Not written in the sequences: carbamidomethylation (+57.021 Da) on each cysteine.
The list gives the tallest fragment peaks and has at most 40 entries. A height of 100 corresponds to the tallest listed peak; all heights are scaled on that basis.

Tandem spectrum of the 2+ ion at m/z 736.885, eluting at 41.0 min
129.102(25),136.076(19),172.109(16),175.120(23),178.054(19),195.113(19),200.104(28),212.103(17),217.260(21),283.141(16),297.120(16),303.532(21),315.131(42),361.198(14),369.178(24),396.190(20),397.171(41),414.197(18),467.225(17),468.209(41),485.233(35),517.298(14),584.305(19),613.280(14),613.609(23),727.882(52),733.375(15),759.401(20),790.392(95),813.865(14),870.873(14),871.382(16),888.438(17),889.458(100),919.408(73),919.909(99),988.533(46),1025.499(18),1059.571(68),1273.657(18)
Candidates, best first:
1. QADVAVVGTDVEAAK [99%]
Calculated mass: 1471.7518 Da
Intensity explained: 59%
Observed mass: 1471.755 Da
Order not fixed by the main ion series: Q1-A2, T9-D10, V11-K15
Peak identities: 129.102: y1-H2O, 172.109: a2, 200.104: b2, 297.120: b3-H2O, 315.131: b3, 396.190: b4-H2O, 397.171: b4-NH3, 414.197: b4, 467.225: b5-H2O, 468.209: b5-NH3, 485.233: b5, 517.298: y5, 584.305: b6, 727.882: p-H2O++, 733.375: y7, 790.392: y8, 889.458: y9, 988.533: y10, 1059.571: y11, 1273.657: y13

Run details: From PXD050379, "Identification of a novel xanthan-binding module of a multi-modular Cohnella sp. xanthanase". Sample from Cohnella sp. The sample: strain: 56 VKM B-36720; genome: JAZDQE000000000; material: culture supernatant (secretome); extract: in-gel tryptic digest. Proteolysis was carried out with trypsin. The measurements used Q Exactive HF as the mass spectrometer and HCD for fragmentation.